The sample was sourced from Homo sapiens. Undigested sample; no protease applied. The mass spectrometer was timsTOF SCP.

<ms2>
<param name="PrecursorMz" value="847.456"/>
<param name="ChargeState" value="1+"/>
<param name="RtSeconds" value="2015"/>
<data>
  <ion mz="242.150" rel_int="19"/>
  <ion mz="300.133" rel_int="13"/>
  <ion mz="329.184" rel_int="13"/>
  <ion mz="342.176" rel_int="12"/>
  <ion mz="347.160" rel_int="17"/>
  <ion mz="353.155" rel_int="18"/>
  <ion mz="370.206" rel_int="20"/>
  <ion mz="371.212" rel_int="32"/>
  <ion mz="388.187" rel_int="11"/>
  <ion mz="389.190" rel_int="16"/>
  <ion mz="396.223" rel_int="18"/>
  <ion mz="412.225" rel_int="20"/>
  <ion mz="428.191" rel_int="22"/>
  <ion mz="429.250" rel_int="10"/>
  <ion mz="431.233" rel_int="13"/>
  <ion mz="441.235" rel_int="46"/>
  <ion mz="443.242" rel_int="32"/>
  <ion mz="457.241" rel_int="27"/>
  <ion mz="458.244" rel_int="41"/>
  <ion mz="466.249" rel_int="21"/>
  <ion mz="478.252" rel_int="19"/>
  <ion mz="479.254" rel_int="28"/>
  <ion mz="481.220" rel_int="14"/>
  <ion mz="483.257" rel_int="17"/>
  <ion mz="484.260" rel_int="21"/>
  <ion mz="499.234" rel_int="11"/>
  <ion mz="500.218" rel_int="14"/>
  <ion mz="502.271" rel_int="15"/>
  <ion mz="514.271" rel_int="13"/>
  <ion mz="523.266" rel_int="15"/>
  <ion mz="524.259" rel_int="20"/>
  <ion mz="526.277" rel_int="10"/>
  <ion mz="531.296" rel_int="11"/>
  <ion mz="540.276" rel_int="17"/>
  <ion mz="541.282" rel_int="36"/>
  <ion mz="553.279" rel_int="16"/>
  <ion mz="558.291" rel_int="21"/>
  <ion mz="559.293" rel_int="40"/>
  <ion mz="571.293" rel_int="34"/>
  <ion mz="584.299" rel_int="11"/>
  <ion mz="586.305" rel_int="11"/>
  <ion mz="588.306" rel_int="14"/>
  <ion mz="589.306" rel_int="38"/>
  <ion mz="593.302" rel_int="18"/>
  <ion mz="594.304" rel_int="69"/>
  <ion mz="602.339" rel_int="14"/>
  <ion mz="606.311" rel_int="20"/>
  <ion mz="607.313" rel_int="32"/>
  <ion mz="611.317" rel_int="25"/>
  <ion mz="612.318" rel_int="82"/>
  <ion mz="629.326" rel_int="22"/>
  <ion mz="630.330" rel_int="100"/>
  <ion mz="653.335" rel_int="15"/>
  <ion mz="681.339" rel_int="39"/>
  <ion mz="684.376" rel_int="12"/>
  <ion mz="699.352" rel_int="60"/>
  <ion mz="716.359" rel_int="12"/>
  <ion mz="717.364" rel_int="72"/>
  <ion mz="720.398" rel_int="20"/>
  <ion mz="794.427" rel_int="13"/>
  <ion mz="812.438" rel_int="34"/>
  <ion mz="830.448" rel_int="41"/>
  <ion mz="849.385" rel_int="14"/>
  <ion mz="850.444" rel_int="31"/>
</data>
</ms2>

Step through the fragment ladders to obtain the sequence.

Neutral precursor mass: 846.449 Da, from m/z 847.456 at charge 1+.

Start at 1.007 (a proton) and follow the b series from the N-terminus:
b? 242.150: +241.143 = tentatively L/I + Q, order unknown
b? 370.206: +128.056 = Q
b? 457.241: +87.035 = S
b? 558.291: +101.050 = T
b? 629.326: +71.035 = A
b? 716.359: +87.033 = S
(MH+ - H2O) less the final b ion: 113.09 = L/I

Together the steps give [241.143 Da]QSTASL, with each open stretch written as its mass. Each L may be isoleucine.

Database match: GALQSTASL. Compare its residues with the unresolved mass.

241.143 Da is GAL, whose residues add up to 241.143.
Total: 846.445 Da calculated, 846.449 Da from the precursor.

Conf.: 0.99
Peaks accounted for: b3 (242.150) | int LQS (329.184) | int STAS (347.160) | b4 (370.206) | int QSTA (388.187) | a5 (429.250) | b5 (457.241) | y5 (478.252) | b6-H2O (540.276) | b6 (558.291) | y6 (606.311) | b7-H2O (611.317) | b7 (629.326) | b8 (716.359)